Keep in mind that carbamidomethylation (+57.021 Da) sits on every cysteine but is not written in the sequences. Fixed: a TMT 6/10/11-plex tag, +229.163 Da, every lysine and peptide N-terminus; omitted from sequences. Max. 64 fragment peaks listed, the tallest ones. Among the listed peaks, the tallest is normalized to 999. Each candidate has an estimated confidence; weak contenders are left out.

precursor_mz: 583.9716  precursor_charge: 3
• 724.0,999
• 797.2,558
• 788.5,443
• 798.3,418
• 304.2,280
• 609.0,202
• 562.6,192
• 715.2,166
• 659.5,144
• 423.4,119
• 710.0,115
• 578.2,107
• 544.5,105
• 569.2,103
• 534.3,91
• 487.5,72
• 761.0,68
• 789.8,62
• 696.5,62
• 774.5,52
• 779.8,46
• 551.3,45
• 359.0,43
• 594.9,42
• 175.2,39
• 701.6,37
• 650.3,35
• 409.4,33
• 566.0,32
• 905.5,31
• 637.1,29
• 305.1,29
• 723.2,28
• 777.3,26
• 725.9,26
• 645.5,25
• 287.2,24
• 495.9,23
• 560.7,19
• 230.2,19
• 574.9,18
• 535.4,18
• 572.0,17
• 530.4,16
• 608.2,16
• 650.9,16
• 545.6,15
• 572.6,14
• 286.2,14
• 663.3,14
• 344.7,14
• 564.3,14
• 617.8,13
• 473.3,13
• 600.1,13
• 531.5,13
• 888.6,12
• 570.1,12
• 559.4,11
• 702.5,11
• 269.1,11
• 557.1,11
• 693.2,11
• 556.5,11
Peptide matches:
- EKEQNETEER | 0.99
Mods: only the fixed ones
Elemental formula: C66[13C]8H122N18[15N]2O28
Monoisotopic mass: 1748.8947 Da
Error: -1.0 ppm
Cleavages seen: 8 of 9
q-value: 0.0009
Measured neutral mass: 1748.893 Da
Order taken from the database: K2-E3
Assigned peaks: 175.2 [y1] | 287.2 [y2-NH3] | 304.2 [y2] | 423.4 [b3²⁺] | 487.5 [b4²⁺] | 534.3 [y4] | 535.4 [y4 iso1] | 544.5 [b5²⁺] | 578.2 [parent-H2O³⁺] | 609.0 [b6²⁺] | 659.5 [b7²⁺] | 696.5 [y9²⁺] | 715.2 [b8-H2O²⁺] | 724.0 [b8²⁺] | 777.3 [y6] | 788.5 [b9²⁺] | 905.5 [y7]

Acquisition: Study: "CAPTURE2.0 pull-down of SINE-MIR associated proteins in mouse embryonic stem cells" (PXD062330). The material is from Mus musculus. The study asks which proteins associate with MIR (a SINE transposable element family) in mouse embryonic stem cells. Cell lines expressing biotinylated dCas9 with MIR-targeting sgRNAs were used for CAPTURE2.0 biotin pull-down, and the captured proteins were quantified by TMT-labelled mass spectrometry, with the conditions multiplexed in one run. Sample conditions: strain: embryonic stem cells; material: cells; extract: CAPTURE2.0 biotin pull-down (biotinylated dCas9 with MIR-targeting sgRNAs). Protein cleavage by trypsin. Measured on Orbitrap Eclipse (CID). Low-resolution MS/MS; allow 0.5 m/z on fragment masses.